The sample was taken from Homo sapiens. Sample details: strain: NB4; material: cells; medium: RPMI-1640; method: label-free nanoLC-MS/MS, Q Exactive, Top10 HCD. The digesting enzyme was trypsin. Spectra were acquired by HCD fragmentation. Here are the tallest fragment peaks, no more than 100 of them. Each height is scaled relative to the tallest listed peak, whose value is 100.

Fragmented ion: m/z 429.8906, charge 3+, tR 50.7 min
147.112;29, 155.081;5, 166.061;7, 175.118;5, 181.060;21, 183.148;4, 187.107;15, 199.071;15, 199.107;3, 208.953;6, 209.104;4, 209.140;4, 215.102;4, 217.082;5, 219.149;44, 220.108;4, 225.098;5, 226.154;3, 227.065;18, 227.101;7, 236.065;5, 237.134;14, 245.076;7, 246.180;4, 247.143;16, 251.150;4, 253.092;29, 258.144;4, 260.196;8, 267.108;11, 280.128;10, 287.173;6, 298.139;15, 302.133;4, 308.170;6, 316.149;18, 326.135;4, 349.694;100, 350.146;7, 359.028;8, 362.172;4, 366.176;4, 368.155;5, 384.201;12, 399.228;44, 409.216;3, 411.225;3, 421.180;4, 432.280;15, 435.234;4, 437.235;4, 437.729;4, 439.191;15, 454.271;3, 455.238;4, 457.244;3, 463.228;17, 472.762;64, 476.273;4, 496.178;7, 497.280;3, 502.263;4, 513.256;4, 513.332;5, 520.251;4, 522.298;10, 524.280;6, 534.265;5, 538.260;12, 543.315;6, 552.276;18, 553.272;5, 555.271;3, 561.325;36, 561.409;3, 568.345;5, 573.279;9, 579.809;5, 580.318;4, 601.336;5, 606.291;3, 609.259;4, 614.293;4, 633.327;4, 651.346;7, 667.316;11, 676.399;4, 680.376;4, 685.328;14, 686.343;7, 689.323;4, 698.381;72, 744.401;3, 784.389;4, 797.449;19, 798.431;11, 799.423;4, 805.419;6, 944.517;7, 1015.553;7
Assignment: EDVFVHQ[Deamidated]TAIK (confidence 99%)
Error: -0.5 ppm
Intensity explained: 59%
Fragment assignments: 147.112 = y1 | 187.107 = internal DV-CO | 209.140 = internal VH-CO | 215.102 = internal DV | 217.082 = a2 | 219.149 = internal VF-CO | 227.065 = b2-H2O | 237.134 = internal VH | 245.076 = b2 | 247.143 = internal VF | 260.196 = y2 | 267.108 = internal HQ[Deamidated] | 302.133 = internal Q[Deamidated]TA | 316.149 = a3 | 326.135 = b3-H2O | 349.694 = y6 2+ | 350.146 = internal HQ[Deamidated]T-H2O | 362.172 = internal DVF | 366.176 = internal VHQ[Deamidated] | 368.155 = internal HQ[Deamidated]T | 384.201 = internal FVH | 399.228 = y7 2+ | 432.280 = y4 | 439.191 = internal HQ[Deamidated]TA | 472.762 = y8 2+ | 522.298 = y9 2+ | 543.315 = y5-H2O | 561.325 = y5 | 579.809 = y10 2+ | 680.376 = y6-H2O | 698.381 = y6 | 797.449 = y7 | 944.517 = y8